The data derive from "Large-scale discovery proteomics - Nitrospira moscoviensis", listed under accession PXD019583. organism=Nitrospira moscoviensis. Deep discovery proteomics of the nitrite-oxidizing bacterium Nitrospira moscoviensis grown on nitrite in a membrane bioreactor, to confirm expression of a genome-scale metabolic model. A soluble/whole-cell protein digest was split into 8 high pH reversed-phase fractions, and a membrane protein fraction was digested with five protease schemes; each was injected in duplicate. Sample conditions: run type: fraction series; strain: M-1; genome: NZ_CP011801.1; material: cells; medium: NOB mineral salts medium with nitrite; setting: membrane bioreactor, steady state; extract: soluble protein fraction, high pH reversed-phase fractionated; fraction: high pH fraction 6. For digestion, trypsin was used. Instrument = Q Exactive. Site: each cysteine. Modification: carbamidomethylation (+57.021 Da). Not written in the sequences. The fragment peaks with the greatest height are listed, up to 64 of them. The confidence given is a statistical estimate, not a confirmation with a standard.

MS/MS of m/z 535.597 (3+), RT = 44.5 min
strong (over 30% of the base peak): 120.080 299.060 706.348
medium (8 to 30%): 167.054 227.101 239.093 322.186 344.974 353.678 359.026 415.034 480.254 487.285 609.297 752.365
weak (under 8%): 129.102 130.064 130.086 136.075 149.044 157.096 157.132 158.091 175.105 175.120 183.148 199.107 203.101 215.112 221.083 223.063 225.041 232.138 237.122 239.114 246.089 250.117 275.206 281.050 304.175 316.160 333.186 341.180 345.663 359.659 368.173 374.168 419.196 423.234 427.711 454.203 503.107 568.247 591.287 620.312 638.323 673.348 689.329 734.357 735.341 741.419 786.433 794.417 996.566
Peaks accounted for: 120.080 (immonium F), 157.132 (a2), 158.091 (y1-NH3), 175.105 (TT-CO internal), 175.120 (y1), 199.107 (PE-CO internal), 203.101 (TT internal), 215.112 (y2-NH3), 227.101 (PE internal), 232.138 (y2), 239.114 (HT internal), 304.175 (b3-H2O), 316.160 (y3-NH3), 322.186 (b3), 333.186 (y3), 353.678 (y6²⁺), 368.173 (b7-NH3²⁺), 374.168 (FPE internal), 423.234 (b4), 454.203 (HTTN internal), 480.254 (y4), 591.287 (y5-H2O), 609.297 (y5), 620.312 (b6-H2O), 638.323 (b6), 689.329 (y6-NH3), 706.348 (y6), 734.357 (b7-H2O), 735.341 (b7-NH3), 752.365 (b7)
Sequence: ALHTTNNFPEFTGR - 99%
PTMs: none
Monoisotopic mass: 1603.7743 Da
Source protein: Glutamate synthase [NADPH] small chain (gltD, A0A0K2GGQ9)
Protein's organism: Nitrospira moscoviensis
Observed mass: 1603.769 Da